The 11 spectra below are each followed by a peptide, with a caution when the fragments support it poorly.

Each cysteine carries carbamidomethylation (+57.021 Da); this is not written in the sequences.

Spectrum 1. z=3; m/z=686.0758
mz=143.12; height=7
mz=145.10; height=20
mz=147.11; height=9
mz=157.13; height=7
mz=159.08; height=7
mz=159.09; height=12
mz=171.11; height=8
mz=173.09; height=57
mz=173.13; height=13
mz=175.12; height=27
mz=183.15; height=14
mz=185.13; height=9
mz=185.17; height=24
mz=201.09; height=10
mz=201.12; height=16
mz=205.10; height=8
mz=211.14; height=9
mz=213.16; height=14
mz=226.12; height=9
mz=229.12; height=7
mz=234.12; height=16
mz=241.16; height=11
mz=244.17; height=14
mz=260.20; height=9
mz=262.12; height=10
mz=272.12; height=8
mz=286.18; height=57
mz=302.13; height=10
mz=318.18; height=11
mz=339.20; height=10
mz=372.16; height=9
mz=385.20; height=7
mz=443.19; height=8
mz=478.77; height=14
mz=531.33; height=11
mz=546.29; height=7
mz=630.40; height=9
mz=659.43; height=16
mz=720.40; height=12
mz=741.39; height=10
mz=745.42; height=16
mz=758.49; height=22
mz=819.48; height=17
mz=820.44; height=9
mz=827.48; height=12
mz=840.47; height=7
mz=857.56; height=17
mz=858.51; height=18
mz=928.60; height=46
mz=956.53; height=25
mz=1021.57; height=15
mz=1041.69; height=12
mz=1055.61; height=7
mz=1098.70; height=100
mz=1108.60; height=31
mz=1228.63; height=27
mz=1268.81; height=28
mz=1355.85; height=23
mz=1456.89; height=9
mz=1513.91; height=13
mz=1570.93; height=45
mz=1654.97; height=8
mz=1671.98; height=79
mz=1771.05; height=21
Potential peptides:
* TALVTGGTSGIGLAVVKTLAAR: 99%
Molecular formula: C90H162N26O28
Calculated monoisotopic mass: 2055.2052 Da
Mass error: +0.2 ppm
Intensity explained: 63%
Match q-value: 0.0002
Organism: Streptomyces rimosus
Precursor neutral mass: 2055.206 Da
Explained peaks: 143.12 int(GI-CO), 145.10 a2, 157.13 int(AL-CO), 159.08 int(TG), 171.11 int(GI), 173.09 b2, 173.13 int(VT-CO), 175.12 y1, 185.13 int(AL), 185.17 int(LV-CO), 201.12 int(VT), 213.16 int(LV), 286.18 b3, 531.33 y5, 659.43 y6, 758.49 y7, 827.48 y18-H2O^2, 857.56 y8, 928.60 y9, 1041.69 y10, 1098.70 y11, 1268.81 y13, 1355.85 y14, 1456.89 y15, 1513.91 y16, 1570.93 y17, 1654.97 y18-NH3, 1671.98 y18, 1771.05 y19

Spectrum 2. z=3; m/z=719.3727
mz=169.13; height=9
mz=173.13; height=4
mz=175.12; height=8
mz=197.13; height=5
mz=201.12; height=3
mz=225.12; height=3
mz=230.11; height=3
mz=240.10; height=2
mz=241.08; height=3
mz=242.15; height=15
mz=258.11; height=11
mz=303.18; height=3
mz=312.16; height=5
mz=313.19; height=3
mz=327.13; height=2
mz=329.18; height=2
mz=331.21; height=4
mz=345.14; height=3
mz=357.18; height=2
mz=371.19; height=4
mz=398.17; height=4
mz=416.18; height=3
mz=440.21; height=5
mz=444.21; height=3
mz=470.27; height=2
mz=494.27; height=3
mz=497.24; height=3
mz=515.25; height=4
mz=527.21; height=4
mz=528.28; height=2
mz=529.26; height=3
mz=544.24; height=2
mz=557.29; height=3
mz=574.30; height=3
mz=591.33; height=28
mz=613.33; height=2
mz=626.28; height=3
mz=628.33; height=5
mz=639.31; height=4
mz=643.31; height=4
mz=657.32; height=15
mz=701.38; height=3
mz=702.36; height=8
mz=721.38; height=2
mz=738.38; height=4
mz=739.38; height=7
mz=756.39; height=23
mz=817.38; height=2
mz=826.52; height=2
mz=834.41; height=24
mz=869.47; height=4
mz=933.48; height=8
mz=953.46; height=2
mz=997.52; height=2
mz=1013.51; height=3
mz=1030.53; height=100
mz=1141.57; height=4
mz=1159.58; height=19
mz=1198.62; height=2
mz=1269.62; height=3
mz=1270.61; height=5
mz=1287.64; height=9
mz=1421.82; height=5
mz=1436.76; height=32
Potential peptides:
* IQASGAEVLQEPVDQPYGVR: 99%
Molecular formula: C94H150N26O32
Calculated monoisotopic mass: 2155.0909 Da
Mass error: +2.5 ppm
Intensity explained: 75%
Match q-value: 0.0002
Organism: Streptomyces rimosus
Precursor neutral mass: 2155.096 Da
Explained peaks: 169.13 int(PV-CO), 175.12 y1, 197.13 int(PV), 225.12 b2-NH3, 230.11 int(QE-CO), 240.10 int(QE-H2O), 242.15 b2, 258.11 int(QE), 312.16 int(PVD), 313.19 b3, 331.21 y3, 345.14 int(SGAE), 357.18 int(GAEV), 371.19 int(LQE), 440.21 b5-NH3, 494.27 y4, 528.28 b6, 574.30 y5-NH3, 591.33 y5, 639.31 b7-H2O, 657.32 b7, 702.36 y6-NH3, 738.38 b8-H2O, 756.39 b8, 817.38 y7-NH3, 834.41 y7, 869.47 b9, 933.48 y8, 1013.51 y9-NH3, 1030.53 y9, 1141.57 y10-H2O, 1159.58 y10, 1269.62 y11-H2O, 1270.61 y11-NH3, 1287.64 y11

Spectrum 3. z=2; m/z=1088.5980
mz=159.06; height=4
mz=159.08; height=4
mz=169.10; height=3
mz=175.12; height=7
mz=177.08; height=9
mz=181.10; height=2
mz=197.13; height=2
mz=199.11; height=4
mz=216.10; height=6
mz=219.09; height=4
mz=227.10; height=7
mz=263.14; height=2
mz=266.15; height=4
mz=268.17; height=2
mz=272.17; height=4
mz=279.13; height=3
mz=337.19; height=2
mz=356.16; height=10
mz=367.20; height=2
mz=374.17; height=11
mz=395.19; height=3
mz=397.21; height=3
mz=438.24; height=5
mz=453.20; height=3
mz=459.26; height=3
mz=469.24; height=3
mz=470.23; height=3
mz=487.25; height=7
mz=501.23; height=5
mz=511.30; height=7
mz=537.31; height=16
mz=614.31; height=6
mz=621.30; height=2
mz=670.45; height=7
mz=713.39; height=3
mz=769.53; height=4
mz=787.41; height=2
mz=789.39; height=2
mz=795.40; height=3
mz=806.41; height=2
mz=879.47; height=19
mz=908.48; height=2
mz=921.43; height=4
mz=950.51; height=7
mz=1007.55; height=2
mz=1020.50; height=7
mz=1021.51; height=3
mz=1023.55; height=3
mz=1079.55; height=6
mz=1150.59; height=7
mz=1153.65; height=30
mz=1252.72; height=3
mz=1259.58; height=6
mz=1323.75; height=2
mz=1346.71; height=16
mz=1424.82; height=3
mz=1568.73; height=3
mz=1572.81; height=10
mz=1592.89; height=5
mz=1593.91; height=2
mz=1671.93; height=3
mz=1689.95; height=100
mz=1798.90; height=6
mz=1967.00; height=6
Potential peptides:
* SASQIPPATAVPGDDVPTLLVK: 90%
Molecular formula: C97H162N24O32
Calculated monoisotopic mass: 2175.1787 Da
Mass error: +1.3 ppm
Intensity explained: 56%
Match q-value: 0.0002
Organism: Streptomyces rimosus
Precursor neutral mass: 2175.181 Da
Explained peaks: 159.08 b2, 169.10 int(PA), 181.10 int(PT-H2O), 197.13 int(VP), 199.11 int(PT), 216.10 int(SQ), 266.15 int(PPA), 268.17 int(AVP), 356.16 b4-H2O, 367.20 int(PPAT), 374.17 b4, 438.24 int(PPATA), 459.26 a5, 469.24 b5-H2O, 470.23 b5-NH3, 487.25 b5, 537.31 int(PPATAV), 670.45 y6, 769.53 y7, 1023.55 b11, 1153.65 y11, 1252.72 y12, 1323.75 y13, 1592.89 y16, 1671.93 y17-H2O, 1689.95 y17

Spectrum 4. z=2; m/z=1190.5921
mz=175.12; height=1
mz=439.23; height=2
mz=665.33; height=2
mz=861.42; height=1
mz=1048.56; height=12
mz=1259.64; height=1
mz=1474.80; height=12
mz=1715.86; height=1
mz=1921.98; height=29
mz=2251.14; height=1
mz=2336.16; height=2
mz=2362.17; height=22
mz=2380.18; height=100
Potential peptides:
* ELTDGFGADVVIDAVGRPETYR: 90%
Molecular formula: C104H162N28O36
Calculated monoisotopic mass: 2379.1707 Da
Mass error: -0.4 ppm
Intensity explained: 86%
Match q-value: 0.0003
Organism: Streptomyces rimosus
Precursor neutral mass: 2379.170 Da
Explained peaks: 439.23 y3, 665.33 y5, 861.42 y7-NH3, 1048.56 y9, 1259.64 y11-NH3, 1474.80 y13, 1715.86 b17, 1921.98 y18, 2251.14 y21, 2380.18 p

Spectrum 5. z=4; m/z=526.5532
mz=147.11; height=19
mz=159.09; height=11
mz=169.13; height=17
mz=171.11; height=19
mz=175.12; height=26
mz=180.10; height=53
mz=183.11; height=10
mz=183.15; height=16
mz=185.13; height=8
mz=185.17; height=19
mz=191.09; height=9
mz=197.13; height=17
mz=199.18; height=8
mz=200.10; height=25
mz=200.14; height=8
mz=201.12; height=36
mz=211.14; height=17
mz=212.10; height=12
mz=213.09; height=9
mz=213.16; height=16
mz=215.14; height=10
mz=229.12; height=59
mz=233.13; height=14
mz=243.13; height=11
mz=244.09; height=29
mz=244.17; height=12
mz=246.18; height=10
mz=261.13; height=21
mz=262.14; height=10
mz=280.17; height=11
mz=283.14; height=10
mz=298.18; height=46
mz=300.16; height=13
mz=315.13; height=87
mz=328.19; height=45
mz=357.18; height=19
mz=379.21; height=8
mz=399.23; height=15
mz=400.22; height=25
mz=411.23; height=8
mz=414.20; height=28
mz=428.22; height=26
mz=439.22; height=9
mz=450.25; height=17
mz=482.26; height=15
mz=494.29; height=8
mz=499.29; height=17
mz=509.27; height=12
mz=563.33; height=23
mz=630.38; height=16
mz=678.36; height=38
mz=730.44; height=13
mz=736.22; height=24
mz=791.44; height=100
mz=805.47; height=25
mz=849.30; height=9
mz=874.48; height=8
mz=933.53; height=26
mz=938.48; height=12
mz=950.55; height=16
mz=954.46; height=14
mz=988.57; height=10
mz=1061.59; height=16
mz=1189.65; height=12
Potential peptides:
* RVLHALDQQQAIELLLDK: 90%
Molecular formula: C93H159N27O28
Calculated monoisotopic mass: 2102.1848 Da
Mass error: -0.5 ppm
Intensity explained: 9%
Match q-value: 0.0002
Organism: Streptomyces rimosus
Precursor neutral mass: 2102.184 Da
Explained peaks: 147.11 y1, 262.14 y2, 730.44 y6, 805.47 b7, 933.53 b8, 1061.59 b9, 1189.65 b10

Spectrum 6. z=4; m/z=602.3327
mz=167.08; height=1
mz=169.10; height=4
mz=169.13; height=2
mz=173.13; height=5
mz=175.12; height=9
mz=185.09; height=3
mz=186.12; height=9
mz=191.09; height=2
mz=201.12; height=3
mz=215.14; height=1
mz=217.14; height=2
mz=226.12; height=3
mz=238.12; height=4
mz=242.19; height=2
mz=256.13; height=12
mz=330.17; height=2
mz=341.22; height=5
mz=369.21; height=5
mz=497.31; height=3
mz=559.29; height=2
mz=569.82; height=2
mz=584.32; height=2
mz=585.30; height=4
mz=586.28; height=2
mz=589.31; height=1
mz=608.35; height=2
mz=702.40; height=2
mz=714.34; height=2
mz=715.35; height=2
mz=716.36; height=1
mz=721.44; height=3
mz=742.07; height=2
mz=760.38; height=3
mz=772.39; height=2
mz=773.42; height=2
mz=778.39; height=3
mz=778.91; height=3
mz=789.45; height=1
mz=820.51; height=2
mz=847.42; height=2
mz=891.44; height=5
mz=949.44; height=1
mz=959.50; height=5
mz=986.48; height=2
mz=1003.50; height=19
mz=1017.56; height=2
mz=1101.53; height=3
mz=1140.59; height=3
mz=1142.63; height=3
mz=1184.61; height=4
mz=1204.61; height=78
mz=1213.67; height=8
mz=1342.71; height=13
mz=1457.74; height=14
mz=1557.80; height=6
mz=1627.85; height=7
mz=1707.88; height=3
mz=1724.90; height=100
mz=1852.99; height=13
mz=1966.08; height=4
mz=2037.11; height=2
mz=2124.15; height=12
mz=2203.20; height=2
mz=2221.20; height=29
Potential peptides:
* GKPSALKPAVDEALTRPGTENVR: 99%
Molecular formula: C103H176N32O34
Calculated monoisotopic mass: 2405.3027 Da
Mass error: -0.4 ppm
Intensity explained: 58%
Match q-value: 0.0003
Organism: Streptomyces rimosus
Precursor neutral mass: 2405.302 Da
Explained peaks: 167.08 int(PS-H2O), 169.10 b2-NH3, 175.12 y1, 185.09 int(PS), 186.12 b2, 215.14 int(LT), 238.12 int(PSA-H2O), 242.19 int(LK), 256.13 int(PSA), 369.21 int(PSAL), 497.31 int(PSALK), 772.39 y7, 778.91 y14^2, 1142.63 y10, 1213.67 y11, 1342.71 y12, 1457.74 y13, 1627.85 y15, 1707.88 y16-NH3, 1724.90 y16, 1852.99 y17, 1966.08 y18, 2037.11 y19, 2124.15 y20, 2203.20 y21-H2O, 2221.20 y21

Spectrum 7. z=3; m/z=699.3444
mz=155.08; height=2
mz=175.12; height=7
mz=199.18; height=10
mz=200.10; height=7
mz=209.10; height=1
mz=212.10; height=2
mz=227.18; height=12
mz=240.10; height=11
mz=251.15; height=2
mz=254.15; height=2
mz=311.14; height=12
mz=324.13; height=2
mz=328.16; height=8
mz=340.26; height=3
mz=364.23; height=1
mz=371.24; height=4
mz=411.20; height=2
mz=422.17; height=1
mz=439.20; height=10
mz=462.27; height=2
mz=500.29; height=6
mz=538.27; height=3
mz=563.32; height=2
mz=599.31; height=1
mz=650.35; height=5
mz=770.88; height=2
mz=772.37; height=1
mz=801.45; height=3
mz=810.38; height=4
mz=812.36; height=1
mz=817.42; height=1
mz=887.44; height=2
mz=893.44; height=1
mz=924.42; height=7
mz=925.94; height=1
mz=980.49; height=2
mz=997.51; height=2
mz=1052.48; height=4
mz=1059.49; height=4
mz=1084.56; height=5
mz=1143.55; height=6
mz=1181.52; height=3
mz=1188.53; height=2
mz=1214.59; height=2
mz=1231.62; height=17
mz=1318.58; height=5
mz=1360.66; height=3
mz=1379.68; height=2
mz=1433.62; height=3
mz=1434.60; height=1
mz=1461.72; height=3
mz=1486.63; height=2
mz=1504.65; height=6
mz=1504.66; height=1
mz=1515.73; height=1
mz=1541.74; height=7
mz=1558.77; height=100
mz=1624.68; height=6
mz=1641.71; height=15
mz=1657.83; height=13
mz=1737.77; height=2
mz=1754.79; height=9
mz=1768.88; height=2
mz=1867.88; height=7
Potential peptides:
* [Gln->pyro-Glu]-QQAQVPTEPHPERDEPVR: 99%
Molecular formula: C89H138N28O31
Calculated monoisotopic mass: 2095.0083 Da
Mass error: +1.5 ppm
Intensity explained: 60%
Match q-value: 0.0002
Organism: Streptomyces rimosus
Precursor neutral mass: 2095.011 Da
Explained peaks: 175.12 y1, 200.10 int(QA), 212.10 a2, 240.10 b2, 311.14 b3, 328.16 int(QAQ), 371.24 y3, 411.20 a4, 422.17 b4-NH3, 439.20 b4, 500.29 y4, 538.27 b5, 770.88 y13-H2O^2, 980.49 y8-NH3, 997.51 y8, 1214.59 y10-NH3, 1231.62 y10, 1360.66 y11, 1461.72 y12, 1541.74 y13-NH3, 1558.77 y13, 1657.83 y14, 1768.88 y15-NH3

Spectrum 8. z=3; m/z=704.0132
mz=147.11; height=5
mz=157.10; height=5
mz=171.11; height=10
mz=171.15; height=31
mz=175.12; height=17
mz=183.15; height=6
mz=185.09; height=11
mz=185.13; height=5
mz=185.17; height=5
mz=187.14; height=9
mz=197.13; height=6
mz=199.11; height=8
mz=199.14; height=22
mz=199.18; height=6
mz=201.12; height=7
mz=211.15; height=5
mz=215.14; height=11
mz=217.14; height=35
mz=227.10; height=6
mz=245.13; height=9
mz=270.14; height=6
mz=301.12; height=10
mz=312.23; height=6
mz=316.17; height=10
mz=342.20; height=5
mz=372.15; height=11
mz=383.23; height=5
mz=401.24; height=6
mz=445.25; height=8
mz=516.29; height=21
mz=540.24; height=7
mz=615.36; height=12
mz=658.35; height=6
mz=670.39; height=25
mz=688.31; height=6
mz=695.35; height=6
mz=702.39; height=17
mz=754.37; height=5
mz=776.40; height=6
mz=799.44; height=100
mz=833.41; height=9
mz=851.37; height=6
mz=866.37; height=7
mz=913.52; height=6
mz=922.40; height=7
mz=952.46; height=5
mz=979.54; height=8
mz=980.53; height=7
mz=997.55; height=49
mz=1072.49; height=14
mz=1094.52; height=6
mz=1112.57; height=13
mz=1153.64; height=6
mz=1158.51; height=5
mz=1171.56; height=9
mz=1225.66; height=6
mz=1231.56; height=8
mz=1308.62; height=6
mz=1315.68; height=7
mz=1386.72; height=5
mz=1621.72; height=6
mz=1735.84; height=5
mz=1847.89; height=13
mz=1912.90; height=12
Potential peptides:
* VVLLDGAFHEVDSSEM[Oxidation]AFK: 60%
Precursor neutral mass: 2109.018 Da
Explained peaks: 147.11 y1, 171.15 a2, 199.14 b2, 312.23 b3, 1158.51 y10, 1231.56 y11-CH4SO, 1621.72 y15-CH4SO, 1847.89 y17-CH4SO

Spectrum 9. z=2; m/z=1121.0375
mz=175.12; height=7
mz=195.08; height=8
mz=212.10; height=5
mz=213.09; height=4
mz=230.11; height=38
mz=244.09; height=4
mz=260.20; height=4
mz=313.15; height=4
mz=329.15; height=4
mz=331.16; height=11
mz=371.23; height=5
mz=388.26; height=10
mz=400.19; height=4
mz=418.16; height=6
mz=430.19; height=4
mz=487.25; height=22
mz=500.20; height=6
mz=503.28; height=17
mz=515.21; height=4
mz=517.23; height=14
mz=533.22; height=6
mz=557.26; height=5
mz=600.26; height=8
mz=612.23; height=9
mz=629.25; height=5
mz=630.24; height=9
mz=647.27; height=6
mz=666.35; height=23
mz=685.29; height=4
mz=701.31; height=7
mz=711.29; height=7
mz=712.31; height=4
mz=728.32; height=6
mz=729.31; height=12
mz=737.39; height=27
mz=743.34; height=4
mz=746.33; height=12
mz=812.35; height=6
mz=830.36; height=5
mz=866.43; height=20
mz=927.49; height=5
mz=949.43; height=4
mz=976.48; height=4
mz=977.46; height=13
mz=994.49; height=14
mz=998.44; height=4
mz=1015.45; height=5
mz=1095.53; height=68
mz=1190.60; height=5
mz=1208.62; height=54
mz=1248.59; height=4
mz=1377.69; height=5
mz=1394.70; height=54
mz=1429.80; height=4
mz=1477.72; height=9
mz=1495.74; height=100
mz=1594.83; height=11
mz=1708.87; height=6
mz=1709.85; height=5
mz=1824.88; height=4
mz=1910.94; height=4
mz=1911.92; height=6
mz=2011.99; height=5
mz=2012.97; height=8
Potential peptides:
* TQTSDNVTWLTQEAYDQLK: 99%
Molecular formula: C97H149N25O36
Calculated monoisotopic mass: 2240.0597 Da
Mass error: +0.3 ppm
Intensity explained: 80%
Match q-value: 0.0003
Organism: Streptomyces rimosus
Precursor neutral mass: 2240.060 Da
Explained peaks: 212.10 b2-H2O, 213.09 b2-NH3, 230.11 b2, 244.09 int(DQ), 260.20 y2, 313.15 b3-H2O, 329.15 int(DNV), 331.16 b3, 371.23 y3-NH3, 388.26 y3, 400.19 b4-H2O, 418.16 int(TSDN), 430.19 int(DNVT), 503.28 y4, 515.21 b5-H2O, 533.22 b5, 629.25 b6-H2O, 630.24 b6-NH3, 647.27 b6, 666.35 y5, 728.32 b7-H2O, 729.31 b7-NH3, 737.39 y6, 746.33 b7, 830.36 b8-NH3, 866.43 y7, 976.48 y8-H2O, 977.46 y8-NH3, 994.49 y8, 1015.45 b9-H2O, 1095.53 y9, 1190.60 y10-H2O, 1208.62 y10, 1377.69 y11-NH3, 1394.70 y11, 1477.72 y12-H2O, 1495.74 y12, 1594.83 y13, 1708.87 y14, 1910.94 y16, 2011.99 y17

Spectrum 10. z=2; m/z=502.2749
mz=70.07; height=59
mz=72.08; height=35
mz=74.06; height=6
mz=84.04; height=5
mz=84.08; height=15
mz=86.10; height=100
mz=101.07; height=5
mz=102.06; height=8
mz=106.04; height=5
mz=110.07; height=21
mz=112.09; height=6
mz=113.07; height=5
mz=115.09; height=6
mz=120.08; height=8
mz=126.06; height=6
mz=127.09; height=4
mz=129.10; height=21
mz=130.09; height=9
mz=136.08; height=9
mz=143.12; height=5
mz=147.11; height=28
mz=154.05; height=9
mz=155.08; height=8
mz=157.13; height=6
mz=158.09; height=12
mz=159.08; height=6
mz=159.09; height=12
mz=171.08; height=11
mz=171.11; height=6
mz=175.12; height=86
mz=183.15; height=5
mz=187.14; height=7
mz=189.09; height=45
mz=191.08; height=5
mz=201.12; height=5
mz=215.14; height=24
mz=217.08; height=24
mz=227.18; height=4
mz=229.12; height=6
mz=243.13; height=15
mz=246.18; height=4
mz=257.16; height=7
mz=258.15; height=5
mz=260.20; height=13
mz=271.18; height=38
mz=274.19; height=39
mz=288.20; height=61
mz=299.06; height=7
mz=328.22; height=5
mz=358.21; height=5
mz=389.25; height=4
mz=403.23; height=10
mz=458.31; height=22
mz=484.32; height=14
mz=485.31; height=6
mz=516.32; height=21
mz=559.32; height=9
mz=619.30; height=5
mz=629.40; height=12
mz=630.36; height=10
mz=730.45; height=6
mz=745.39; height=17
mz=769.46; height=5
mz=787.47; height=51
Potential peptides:
* SEGTLLEVR: 99%
Molecular formula: C42H74N12O16
Calculated monoisotopic mass: 1002.5346 Da
Mass error: +0.7 ppm
Intensity explained: 53%
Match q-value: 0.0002
Organism: Streptomyces rimosus
Precursor neutral mass: 1002.535 Da
Explained peaks: 72.08 immonium V, 74.06 immonium T, 84.04 immonium E-H2O, 86.10 immonium L/I, 102.06 immonium E, 112.09 immonium R-NH3, 158.09 y1-NH3, 159.08 int(GT), 175.12 y1, 187.14 int(TL-CO), 189.09 a2, 201.12 int(EV-CO), 215.14 int(TL), 217.08 b2, 227.18 int(LL), 229.12 int(EV), 243.13 int(LE), 257.16 y2-NH3, 274.19 y2, 328.22 int(TLL), 403.23 y3, 516.32 y4, 629.40 y5, 730.45 y6, 769.46 y7-H2O, 787.47 y7

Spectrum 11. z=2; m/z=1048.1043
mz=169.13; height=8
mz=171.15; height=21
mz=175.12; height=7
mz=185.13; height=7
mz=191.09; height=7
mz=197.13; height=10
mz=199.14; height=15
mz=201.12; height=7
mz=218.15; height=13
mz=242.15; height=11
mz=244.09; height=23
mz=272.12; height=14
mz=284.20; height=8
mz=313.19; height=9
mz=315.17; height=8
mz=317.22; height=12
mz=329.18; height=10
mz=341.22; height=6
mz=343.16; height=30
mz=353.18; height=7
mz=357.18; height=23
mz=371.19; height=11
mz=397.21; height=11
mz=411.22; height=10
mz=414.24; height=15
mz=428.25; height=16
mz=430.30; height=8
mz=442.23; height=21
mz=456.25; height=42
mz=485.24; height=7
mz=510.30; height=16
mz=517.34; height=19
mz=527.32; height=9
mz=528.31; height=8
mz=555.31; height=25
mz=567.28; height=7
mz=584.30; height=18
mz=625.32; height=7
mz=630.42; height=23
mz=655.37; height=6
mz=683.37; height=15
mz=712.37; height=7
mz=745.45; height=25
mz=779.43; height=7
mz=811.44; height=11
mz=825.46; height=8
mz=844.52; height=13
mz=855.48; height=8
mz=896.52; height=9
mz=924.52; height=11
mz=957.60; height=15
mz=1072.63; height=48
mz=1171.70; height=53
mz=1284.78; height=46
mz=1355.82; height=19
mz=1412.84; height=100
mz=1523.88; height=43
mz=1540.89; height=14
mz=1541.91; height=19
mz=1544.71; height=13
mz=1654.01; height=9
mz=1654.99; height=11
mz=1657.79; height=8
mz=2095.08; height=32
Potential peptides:
* VVGDALQGALVDLVDLSLVAK: 99%
Molecular formula: C94H163N23O30
Calculated monoisotopic mass: 2094.1936 Da
Mass error: +0.2 ppm
Intensity explained: 72%
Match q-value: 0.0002
Organism: Streptomyces rimosus
Precursor neutral mass: 2094.194 Da
Explained peaks: 171.15 a2, 185.13 int(AL), 199.14 b2, 201.12 y2-NH3, 218.15 y2, 242.15 int(LQ), 244.09 int(GDA), 272.12 int(VGD), 284.20 int(ALV), 313.19 int(ALQ), 317.22 y3, 341.22 int(GALV), 343.16 int(VGDA), 353.18 b4-H2O, 357.18 int(GDAL), 371.19 b4, 414.24 a5, 430.30 y4, 442.23 b5, 517.34 y5, 527.32 a6, 528.31 y10-NH3^2, 555.31 b6, 630.42 y6, 683.37 b7, 745.45 y7, 811.44 b9, 844.52 y8, 896.52 a10, 924.52 b10, 957.60 y9, 1072.63 y10, 1171.70 y11, 1284.78 y12, 1355.82 y13, 1412.84 y14, 1523.88 y15-NH3, 1540.89 y15, 1654.01 y16

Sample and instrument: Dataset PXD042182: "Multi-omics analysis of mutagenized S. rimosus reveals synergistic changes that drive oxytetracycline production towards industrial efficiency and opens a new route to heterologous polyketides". In terms of species, the sample is from Streptomyces rimosus subsp. rimosus. The peptides result from digestion with trypsin. What were the spectra measured on? Q Exactive HF. Processing: isotope clusters collapsed and converted to charge 1; other peaks left as measured.